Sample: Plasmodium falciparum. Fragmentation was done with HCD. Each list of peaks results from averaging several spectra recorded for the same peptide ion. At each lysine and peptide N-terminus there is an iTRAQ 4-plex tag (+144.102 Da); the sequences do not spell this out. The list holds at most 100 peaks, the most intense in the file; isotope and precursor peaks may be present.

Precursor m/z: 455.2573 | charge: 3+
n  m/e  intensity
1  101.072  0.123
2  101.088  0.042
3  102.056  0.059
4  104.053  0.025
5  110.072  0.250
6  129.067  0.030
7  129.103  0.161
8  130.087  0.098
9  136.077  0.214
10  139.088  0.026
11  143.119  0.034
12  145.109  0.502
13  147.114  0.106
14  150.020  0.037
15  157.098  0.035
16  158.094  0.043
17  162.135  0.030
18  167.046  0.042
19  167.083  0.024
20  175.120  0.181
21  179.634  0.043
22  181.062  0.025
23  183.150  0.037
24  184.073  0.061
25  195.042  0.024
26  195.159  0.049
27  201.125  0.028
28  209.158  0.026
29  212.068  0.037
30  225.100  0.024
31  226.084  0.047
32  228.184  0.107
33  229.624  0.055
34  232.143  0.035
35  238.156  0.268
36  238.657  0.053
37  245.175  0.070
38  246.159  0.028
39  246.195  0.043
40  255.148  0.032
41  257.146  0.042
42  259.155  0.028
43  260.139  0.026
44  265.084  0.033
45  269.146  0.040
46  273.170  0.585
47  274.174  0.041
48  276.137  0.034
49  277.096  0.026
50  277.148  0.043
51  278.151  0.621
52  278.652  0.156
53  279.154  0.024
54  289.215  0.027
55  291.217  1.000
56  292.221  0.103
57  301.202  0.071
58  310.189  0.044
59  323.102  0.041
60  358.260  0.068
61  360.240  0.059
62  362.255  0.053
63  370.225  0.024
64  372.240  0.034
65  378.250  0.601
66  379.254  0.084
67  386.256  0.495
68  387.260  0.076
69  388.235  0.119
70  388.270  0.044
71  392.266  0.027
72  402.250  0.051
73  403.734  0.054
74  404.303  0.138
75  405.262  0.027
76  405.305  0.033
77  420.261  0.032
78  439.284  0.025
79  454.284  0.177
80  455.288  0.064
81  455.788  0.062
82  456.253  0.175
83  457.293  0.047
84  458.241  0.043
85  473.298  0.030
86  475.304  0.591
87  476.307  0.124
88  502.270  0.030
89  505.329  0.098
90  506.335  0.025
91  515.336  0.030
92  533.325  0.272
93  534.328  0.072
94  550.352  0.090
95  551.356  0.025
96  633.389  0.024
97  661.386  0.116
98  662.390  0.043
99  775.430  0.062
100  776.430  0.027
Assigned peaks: 291.217 = y1 +K, 378.250 = y2 +S, 475.304 = y3 +P, 238.156 = y3(2+), 273.170 = b1 +Q, 386.256 = b2 +I, 533.325 = b3 +F, 661.386 = b4 +Q, 775.430 = b5 +N, 360.240 = y2-18, 457.293 = y3-18, 245.175 = a1, 358.260 = a2, 505.329 = a3, 633.389 = a4, 276.137 = int. FQ, 101.072 = Q immonium, 145.109 = intact tag, 238.657 = y3(2+) M+1, 274.174 = b1 M+1, 292.221 = y1 M+1, 379.254 = y2 M+1, 387.260 = b2 M+1, 388.270 = b2 M+2, 476.307 = y3 M+1, 506.335 = a3 M+1, 534.328 = b3 M+1, 662.390 = b4 M+1, 776.430 = b5 M+1
Best hit: QIFQNNPSK
Confidence in the match: 0.99
Competing matches: nothing close
Mods: only the fixed ones | Chemical formula: C55[13C]6H98N16[15N]2O17 | Backbone bonds with an ion: 8 of 8 | Order taken from the database: none